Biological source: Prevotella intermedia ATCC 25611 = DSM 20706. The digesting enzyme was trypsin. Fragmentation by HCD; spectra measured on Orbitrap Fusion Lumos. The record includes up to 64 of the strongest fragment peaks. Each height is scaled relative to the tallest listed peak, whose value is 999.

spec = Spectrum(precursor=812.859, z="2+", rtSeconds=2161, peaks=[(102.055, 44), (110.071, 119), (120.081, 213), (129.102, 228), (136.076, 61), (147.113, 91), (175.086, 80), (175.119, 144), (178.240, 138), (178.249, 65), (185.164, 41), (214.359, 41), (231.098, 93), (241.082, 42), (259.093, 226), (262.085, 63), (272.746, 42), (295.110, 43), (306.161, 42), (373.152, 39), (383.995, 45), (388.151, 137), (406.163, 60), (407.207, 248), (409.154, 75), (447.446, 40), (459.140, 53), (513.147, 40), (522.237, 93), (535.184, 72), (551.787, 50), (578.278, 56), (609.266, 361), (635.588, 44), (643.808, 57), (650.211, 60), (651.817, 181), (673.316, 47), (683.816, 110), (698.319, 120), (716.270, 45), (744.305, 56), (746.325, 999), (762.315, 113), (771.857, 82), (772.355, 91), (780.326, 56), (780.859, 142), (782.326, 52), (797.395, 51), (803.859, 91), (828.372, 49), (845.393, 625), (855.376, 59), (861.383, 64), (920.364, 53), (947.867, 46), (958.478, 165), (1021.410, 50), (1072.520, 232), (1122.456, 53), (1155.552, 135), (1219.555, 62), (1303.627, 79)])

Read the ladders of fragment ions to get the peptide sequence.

Precursor record: m/z 812.859 | charge 2+ | neutral mass 1623.703 Da.

The y series goes from the C-terminus, and its starting value is water plus a proton (19.018):
y1 175.119: +156.101 = R
y2 306.161: +131.042 = M
y3 407.207: +101.046 = T
y4 522.237: +115.030 = D
y5 609.266: +87.029 = S
y6 746.325: +137.059 = H
y7 845.393: +99.068 = V
y8 958.478: +113.085 = L/I
y9 1072.520: +114.042 = N
y10 1219.555: +147.035 = M(+15.99)
Delta (MH+ - last y): 405.16 = a stretch of undetermined residues

b ions, from the N-terminus, starting at a proton (1.007):
b2 259.093: +258.086 = tentatively E + E
b3 406.163: +147.070 = F
b? 780.326: +374.163 = a stretch of undetermined residues

So far the sequence reads [gap 258.086]FM[+15.9949]NLVHSDTMR, with masses in place of the unread parts. L = Leu or Ile.

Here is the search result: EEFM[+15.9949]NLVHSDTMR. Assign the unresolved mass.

EE accounts for the 258.086 gap (calc. 258.085).
The peptide's calculated mass is 1623.702 Da.

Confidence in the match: 0.99
Peak assignments:
102.055  a1
110.071  immonium H
120.081  immonium F
175.119  y1
231.098  a2
241.082  b2-18
259.093  b2
262.085  int M[+15.9949]N
295.110  int FM[+15.9949]
306.161  y2
388.151  b3-18
406.163  b3
407.207  y3
409.154  int FM[+15.9949]N
522.237  y4
535.184  b4-18
609.266  y5
650.211  b5-17
651.817  y11-64^2+
683.816  y11^2+
746.325  y6
762.315  b6-18
780.326  b6
780.859  parent-64^2+
803.859  parent-18^2+
828.372  y7-17
845.393  y7
861.383  b7-18
958.478  y8
1072.520  y9
1155.552  y10-64
1219.555  y10